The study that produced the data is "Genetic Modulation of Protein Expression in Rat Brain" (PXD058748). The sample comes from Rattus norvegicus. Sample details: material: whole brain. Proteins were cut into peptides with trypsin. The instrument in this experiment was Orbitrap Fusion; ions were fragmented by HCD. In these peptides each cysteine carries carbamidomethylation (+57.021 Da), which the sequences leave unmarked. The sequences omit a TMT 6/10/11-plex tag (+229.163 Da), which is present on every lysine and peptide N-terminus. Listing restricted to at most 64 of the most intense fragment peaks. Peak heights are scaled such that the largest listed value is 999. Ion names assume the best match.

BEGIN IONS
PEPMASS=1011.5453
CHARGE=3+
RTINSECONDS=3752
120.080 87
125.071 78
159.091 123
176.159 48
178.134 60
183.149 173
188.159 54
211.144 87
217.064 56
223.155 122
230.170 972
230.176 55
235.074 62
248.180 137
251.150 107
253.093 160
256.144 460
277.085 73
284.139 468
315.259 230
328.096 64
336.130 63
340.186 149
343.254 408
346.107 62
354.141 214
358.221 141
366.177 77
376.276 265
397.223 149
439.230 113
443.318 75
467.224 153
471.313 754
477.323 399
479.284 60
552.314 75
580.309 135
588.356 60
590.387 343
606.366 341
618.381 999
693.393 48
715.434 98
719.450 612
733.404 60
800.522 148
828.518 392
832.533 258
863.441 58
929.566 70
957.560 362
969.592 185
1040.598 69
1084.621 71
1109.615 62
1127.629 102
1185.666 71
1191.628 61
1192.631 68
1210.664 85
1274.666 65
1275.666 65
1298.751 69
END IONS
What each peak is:
* 376.28 = y1+ +K
* 477.32 = y2+ +T
* 606.37 = y3+ +E
* 719.45 = y4+ +L
* 832.53 = y5+ +I
* 969.59 = y6+ +H
* 1084.62 = y7+ +D
* 1185.67 = y8+ +T
* 1298.75 = y9+ +L
* 343.25 = b1+ +I
* 471.31 = b2+ +Q
* 618.38 = b3+ +F
* 715.43 = b4+ +P
* 828.52 = b5+ +I
* 957.56 = b6+ +E
* 1191.63 = b8+ +M(ox)S
* 588.36 = y3-H2O+
* 1040.60 = b7-CH4SO+
* 1127.63 = b8-CH4SO+
* 1274.67 = b9-CH4SO+
* 315.26 = a1+
* 443.32 = a2+
* 590.39 = a3+
* 800.52 = a5+
* 929.57 = a6+
* 183.15 = internal-PI-CO
* 211.14 = internal-PI
* 217.06 = internal-M(ox)S-H2O
* 223.16 = internal-HI-CO
* 235.07 = internal-M(ox)S
* 251.15 = internal-HI
* 253.09 = internal-DH
* 256.14 = internal-PW-CO
* 277.09 = internal-EM(ox)
* 284.14 = internal-PW
* 336.13 = internal-TDH-H2O
* 340.19 = internal-PIE
* 354.14 = internal-TDH
* 366.18 = internal-DHI
* 397.22 = internal-PWI
* 467.22 = internal-LTDH
* 120.08 = immonium F
* 159.09 = immonium W
* 230.17 = tag ion
* 1192.63 = b8+ isotope
* 1275.67 = b9-CH4SO+ isotope
Plausible peptides:
  IQFPIEM(ox)SM(ox)PWILTDHILETK (99%)
Mods: oxidation on M7 and oxidation on M9; Formula: C134[13C]8H224N28[15N]2O38S2; Calculated mass: 3031.6168 Da; Share of listed intensity explained: 88%; Bond coverage: 16 of 20